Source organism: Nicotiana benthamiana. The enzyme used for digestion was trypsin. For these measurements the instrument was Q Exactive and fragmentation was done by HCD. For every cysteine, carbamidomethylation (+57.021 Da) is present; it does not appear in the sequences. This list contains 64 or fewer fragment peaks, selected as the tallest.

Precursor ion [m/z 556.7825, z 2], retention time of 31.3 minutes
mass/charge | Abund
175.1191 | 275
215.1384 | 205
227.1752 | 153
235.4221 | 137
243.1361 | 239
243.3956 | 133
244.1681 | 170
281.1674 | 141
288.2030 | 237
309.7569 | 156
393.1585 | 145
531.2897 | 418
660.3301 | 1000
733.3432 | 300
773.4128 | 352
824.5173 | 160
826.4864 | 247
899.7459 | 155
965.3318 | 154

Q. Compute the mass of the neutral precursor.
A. First m/z − 1.00728, then × 2: 1111.550 Da.

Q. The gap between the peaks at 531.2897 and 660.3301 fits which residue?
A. The difference is 129.0404, which corresponds to glutamate (E), residue mass 129.0426.

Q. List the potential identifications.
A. [Gln->pyro-Glu]-QDIIEENIR
Conf.: 99%

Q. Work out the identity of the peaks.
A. y5 = 660.3301; y4 = 531.2897; y6 = 773.4128; y1 = 175.1191; int(IE) = 243.1361; y2 = 288.2030; int(IE-CO) = 215.1384; int(II) = 227.1752